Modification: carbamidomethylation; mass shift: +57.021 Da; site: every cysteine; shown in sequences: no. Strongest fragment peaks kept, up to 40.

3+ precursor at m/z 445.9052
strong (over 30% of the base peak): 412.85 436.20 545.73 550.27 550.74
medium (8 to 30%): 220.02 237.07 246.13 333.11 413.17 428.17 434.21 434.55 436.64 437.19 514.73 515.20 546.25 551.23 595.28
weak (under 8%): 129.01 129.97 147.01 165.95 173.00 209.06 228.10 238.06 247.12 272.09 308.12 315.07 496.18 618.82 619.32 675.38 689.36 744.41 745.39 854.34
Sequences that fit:
#1 VHAVGPDREEVK (confidence 99%)
Modifications: none | Precursor error: -0.4 ppm | Backbone bonds with an ion: 6 of 11 | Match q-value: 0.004 | Neutral mass: 1334.694 Da
Fragment assignments:
  147.01 y1
  246.13 y2
  436.64 y7^2
  514.73 y9^2
  550.27 y10^2
  618.82 y11^2
  412.85 y11^3
  237.07 b2
  308.12 b3
  545.73 b10^2
  595.28 b11^2
  129.01 y1-18
  129.97 y1-17
  228.10 y2-18
  209.06 a2
  428.17 y7-17^2 or y7-18^2

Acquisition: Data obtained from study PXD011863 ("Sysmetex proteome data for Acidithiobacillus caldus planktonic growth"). organism=Acidithiobacillus caldus. Sample details: material: planktonic cells. Enzymatic digestion was performed using trypsin. Instrument used: LTQ Orbitrap Elite. Expect fragment mass errors of up to 0.5 m/z.